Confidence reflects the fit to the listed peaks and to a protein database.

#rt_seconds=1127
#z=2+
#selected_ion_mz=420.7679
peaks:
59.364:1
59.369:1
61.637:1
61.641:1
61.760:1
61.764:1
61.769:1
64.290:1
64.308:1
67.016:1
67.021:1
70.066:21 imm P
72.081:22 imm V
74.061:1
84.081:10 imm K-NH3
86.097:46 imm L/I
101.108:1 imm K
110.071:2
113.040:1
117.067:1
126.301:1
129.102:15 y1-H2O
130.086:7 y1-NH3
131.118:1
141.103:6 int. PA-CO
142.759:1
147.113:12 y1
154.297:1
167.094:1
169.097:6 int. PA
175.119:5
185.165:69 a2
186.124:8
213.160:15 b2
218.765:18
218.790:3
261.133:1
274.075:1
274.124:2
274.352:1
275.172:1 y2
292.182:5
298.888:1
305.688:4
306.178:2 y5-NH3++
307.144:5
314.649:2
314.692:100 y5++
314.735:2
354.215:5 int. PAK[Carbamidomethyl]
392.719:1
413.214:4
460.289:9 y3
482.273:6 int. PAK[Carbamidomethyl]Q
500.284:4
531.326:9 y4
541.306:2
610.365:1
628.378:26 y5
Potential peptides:
1. LVPAK[Carbamidomethyl]QK [90%]
Modified residues: carbamidomethylation on K5
Precursor error: -1.9 ppm
Cleavages seen: 5 of 6
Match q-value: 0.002
Protein: Stretchin-Mlck, isoform R (Strn-Mlck, A1ZA73)
Organism: Drosophila melanogaster
Precursor neutral mass: 839.521 Da
Residues the ladder does not order: L1-V2

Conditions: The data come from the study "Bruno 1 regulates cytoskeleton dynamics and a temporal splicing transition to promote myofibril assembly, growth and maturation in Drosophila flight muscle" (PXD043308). The sample under study is from Drosophila melanogaster. Conditions of this sample: material: flight muscle. The protein sample was treated with trypsin for digestion. Tandem mass spectra were obtained on Q Exactive HF by means of HCD fragmentation.